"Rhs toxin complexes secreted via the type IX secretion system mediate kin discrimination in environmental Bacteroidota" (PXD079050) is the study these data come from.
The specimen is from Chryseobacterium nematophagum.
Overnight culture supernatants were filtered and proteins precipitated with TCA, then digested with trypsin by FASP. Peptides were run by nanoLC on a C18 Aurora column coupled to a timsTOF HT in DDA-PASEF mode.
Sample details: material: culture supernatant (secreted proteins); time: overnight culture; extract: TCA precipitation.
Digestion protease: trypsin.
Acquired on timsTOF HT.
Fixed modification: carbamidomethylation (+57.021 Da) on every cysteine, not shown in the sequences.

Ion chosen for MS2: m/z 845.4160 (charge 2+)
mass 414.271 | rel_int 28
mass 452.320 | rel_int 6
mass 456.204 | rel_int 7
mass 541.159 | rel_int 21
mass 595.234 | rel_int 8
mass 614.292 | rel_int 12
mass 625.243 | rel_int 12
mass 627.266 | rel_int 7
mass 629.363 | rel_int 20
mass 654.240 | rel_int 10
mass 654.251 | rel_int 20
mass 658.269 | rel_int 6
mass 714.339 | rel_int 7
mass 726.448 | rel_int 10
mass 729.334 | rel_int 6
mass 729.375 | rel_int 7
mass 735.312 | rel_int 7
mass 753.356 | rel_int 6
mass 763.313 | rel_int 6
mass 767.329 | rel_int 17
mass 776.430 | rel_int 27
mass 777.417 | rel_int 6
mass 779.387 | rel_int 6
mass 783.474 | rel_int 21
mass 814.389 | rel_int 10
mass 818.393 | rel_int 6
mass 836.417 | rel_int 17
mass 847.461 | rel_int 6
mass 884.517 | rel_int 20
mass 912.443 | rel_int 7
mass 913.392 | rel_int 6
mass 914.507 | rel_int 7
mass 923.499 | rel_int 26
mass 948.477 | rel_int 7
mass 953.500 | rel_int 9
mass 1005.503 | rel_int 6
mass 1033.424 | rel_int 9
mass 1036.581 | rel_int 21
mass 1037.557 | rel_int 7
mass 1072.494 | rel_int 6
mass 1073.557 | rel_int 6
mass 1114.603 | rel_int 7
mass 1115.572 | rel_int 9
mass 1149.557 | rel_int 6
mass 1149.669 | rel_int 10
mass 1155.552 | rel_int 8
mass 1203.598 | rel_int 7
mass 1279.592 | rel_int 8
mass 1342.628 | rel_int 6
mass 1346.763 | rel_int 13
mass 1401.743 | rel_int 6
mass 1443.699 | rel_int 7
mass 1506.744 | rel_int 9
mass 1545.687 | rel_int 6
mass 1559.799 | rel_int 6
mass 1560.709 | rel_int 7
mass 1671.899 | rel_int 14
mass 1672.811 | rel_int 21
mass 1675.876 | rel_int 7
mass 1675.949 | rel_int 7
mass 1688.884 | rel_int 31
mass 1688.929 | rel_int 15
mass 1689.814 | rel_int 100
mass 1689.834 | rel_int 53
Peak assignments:
- 629.363: y6
- 776.430: y7
- 923.499: y8
- 1036.581: y9
- 1149.669: y10
- 541.159: b4
- 654.240: b5
- 767.329: b6
- 779.387: y13-NH3(2+)
- 836.417: parent-H2O(2+)
- 1689.814: parent
Match: DYDM(+15.99)LIFFSPQGIK (strong, 90%)
Elemental formula: C79H116N16O23S
Calculated mass: 1688.8120 Da
Precursor mass error: +3.2 ppm
Explained intensity: 34%
Bond coverage: 5 of 13
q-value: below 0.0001
Protein: Uroporphyrinogen-III synthase (D1631_02310, A0A3M7TLA0)
Residues the ladder does not order: D1-M4, S9-K14